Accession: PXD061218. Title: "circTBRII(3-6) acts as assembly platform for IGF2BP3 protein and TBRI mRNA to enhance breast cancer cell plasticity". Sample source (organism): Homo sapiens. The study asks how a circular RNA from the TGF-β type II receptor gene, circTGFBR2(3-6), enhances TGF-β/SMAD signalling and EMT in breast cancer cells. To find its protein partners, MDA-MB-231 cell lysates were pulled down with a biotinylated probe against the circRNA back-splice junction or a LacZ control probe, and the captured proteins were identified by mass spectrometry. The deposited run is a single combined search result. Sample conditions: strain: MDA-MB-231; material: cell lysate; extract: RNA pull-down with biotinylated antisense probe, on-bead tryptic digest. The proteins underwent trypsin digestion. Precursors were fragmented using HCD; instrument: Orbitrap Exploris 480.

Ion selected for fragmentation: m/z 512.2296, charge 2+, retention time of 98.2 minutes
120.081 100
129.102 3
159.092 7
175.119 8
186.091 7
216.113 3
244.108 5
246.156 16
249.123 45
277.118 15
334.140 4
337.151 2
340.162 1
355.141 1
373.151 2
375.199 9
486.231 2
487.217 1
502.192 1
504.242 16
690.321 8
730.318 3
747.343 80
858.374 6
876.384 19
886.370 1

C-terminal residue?
Residue: arginine (R).

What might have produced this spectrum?
FEGWEEAR [99%]

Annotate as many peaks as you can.
120.081 = F immonium | 159.092 = W immonium | 175.119 = y1 | 244.108 = y4-NH3^2 | 246.156 = y2 | 249.123 = a2 | 277.118 = b2 | 334.140 = b3 | 337.151 = y5-NH3^2 | 355.141 = internal EGW-H2O | 373.151 = internal EGW | 375.199 = y3 | 486.231 = y4-H2O | 487.217 = y4-NH3 | 502.192 = internal EGWE | 504.242 = y4 | 690.321 = y5 | 730.318 = y6-NH3 | 747.343 = y6 | 858.374 = y7-H2O | 876.384 = y7

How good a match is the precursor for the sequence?
Expected m/z 512.2302; deviation -1.1 ppm.